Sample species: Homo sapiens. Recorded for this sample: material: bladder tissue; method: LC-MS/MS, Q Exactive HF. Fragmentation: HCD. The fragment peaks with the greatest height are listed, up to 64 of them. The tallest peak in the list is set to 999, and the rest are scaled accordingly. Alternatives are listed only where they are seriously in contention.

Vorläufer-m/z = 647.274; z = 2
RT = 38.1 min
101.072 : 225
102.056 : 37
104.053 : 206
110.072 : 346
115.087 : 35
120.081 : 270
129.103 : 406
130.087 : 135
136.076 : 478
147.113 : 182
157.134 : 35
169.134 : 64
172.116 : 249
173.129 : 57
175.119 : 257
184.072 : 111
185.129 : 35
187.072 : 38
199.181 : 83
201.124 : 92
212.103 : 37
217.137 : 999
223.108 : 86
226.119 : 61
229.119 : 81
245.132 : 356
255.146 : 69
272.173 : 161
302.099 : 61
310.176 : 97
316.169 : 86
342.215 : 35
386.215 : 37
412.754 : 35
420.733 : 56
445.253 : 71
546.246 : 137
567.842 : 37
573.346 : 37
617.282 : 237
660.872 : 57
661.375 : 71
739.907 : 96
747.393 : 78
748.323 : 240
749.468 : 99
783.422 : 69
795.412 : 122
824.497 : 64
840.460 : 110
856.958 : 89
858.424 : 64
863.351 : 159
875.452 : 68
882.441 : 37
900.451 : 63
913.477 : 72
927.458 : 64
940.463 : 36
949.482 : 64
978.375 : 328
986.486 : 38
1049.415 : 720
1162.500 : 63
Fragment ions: y1+ +R = 175.119, y2+ +P = 272.173, y3+ +N = 386.215, y4+ +C(cam) = 546.246, y5+ +A = 617.282, y6+ +M = 748.323, y7+ +D = 863.351, y8+ +D = 978.375, y9+ +A = 1049.415, y10+ +L = 1162.500, b2+ +ML = 245.132, b3+ +A = 316.169, y2-NH3+ = 255.146, a2+ = 217.137, internal LA-CO = 157.134, internal LA = 185.129, internal AD = 187.072, internal NP = 212.103, internal ADD = 302.099, imm. M = 104.053
Proposed peptide: MLADDMAC(cam)NPR (prob. 0.99)
Theoretical neutral mass: 1292.5312 Da
Protein: GPI-anchor transamidase (PIGK, Q92643)
Residues: 85-95
Taxon: Homo sapiens
Neutral mass: 1292.533 Da
Residues the ladder does not order: none